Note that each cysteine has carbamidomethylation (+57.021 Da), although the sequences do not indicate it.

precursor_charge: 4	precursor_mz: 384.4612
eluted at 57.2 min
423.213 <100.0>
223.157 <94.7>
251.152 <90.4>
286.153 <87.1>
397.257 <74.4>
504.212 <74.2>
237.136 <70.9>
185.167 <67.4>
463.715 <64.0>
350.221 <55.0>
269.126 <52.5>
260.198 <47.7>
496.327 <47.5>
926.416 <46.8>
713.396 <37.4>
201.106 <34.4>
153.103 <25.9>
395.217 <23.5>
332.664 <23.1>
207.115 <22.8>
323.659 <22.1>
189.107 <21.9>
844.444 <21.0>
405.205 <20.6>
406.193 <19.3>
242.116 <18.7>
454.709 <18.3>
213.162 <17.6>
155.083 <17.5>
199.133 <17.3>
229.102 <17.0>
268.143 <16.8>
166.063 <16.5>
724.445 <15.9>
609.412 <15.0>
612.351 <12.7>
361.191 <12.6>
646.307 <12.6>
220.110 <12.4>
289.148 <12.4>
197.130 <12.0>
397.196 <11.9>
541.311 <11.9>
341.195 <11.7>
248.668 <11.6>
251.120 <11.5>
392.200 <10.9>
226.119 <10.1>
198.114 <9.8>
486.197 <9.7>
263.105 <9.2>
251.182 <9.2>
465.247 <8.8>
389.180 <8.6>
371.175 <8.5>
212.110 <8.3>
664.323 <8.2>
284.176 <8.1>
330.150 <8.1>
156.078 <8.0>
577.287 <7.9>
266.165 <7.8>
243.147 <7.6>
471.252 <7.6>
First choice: ERHPGSFDIVHIK
Confidence: very high, 99%
Formula: C69H107N21O19
Theoretical neutral mass: 1533.8052 Da
Precursor mass error: +6.8 ppm
Share of listed intensity explained: 77%
Bond coverage: 9 of 12
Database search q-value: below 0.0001
Species: Bombyx mori
Assigned peaks:
260.198  y2
397.257  y3
199.133  y3++
496.327  y4
248.668  y4++
609.412  y5
724.445  y6
286.153  b2
423.213  b3
212.110  b3++
577.287  b5
289.148  b5++
664.323  b6
332.664  b6++
406.193  b7++
926.416  b8
463.715  b8++
268.143  b2-H2O
269.126  b2-NH3
405.205  b3-H2O
646.307  b6-H2O
323.659  b6-H2O++
397.196  b7-H2O++
454.709  b8-H2O++
395.217  a3
155.083  internal-PG
185.167  internal-IV-CO
213.162  internal-IV
223.157  internal-HI-CO
237.136  internal-VH
242.116  internal-PGS
251.152  internal-HI
263.105  internal-FD
350.221  internal-IVH
465.247  internal-DIVH
504.212  internal-PGSFD

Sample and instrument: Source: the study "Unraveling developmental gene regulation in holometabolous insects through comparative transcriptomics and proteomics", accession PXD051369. The sample under study is from Bombyx mori. Sample conditions: material: whole animal; time: egg, freshly laid (white); stage: egg. Protein cleavage by trypsin. For these measurements the instrument was Orbitrap Exploris 480 and fragmentation was done by HCD.